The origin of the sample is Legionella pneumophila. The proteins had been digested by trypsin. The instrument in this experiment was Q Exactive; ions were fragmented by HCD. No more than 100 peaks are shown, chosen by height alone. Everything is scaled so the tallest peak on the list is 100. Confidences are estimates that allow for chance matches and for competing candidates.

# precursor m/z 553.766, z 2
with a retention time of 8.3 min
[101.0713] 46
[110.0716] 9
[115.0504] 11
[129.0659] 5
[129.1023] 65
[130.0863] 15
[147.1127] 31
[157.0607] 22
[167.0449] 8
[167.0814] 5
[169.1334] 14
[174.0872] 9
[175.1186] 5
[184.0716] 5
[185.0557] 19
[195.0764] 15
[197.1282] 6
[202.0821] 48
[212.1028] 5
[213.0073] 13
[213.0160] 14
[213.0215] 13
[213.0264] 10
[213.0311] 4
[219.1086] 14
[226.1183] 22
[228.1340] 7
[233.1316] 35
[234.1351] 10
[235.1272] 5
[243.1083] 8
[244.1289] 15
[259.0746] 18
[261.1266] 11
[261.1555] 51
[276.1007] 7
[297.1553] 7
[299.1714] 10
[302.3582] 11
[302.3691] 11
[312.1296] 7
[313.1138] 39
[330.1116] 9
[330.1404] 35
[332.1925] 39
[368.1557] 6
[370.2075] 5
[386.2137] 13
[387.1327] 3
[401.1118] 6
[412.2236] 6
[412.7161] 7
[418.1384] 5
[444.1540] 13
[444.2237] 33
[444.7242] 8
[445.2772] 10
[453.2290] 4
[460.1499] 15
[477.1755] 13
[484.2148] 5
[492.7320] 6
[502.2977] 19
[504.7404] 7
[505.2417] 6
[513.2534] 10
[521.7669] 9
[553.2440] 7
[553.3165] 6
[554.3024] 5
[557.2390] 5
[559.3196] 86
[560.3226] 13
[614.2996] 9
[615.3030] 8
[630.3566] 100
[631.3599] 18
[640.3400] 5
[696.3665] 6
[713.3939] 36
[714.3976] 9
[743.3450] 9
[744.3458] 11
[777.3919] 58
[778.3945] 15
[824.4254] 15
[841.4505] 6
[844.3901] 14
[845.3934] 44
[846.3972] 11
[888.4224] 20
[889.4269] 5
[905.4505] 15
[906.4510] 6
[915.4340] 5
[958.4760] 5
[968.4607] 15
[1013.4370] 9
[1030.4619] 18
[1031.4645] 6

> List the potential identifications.
1. SNQM[Oxidation]AGGLANK	very high

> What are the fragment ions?
ion	m/z
immonium Q	101.07
internal-GG	115.05
internal-AG	129.07
y(1)-H2O	129.10
y(1)-NH3	130.09
y(1)	147.11
a(2)	174.09
b(2)-H2O	184.07
b(2)-NH3	185.06
b(2)	202.08
internal-GGL	228.13
internal-NQ	243.11
y(2)-NH3	244.13
y(2)	261.16
internal-QM[Oxidation]	276.10
internal-LAN	299.17
b(3)-H2O	312.13
b(3)-NH3	313.11
b(3)	330.14
y(3)	332.19
y(4)	445.28
y(9)++	453.23
b(4)-NH3	460.15
b(4)	477.18
b(5)-CH4SO	484.21
y(5)	502.30
parent-CH4SO++	521.77
y(6)	559.32
y(6) isotope	560.32
y(7)	630.36
y(7) isotope	631.36
y(8)-CH4SO	713.39
y(8)-CH4SO isotope	714.40
y(8)	777.39
y(8) isotope	778.39
y(9)-CH4SO	841.45
y(9)-NH3	888.42
y(9)-NH3 isotope	889.43
y(9)	905.45
y(9) isotope	906.45

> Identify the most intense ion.
The peak at m/z 630.3566 is the ion y(7), which here means the last 7 residues (AGGLANK), charge 1+.